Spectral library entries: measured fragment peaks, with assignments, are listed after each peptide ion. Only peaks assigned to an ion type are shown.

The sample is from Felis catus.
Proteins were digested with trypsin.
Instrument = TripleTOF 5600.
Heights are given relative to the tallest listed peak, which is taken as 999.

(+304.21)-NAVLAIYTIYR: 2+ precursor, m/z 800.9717
(136.076 | 631) (immonium Y)
(175.121 | 534) (y1)
(419.248 | 999) (b1)
(490.294 | 720) (b2)
(589.358 | 854) (b3)
(773.470 | 424) (b5)
(1012.586 | 482) (y8)
(1111.640 | 480) (y9)
(1182.684 | 740) (y10)
ID confidence: 0.99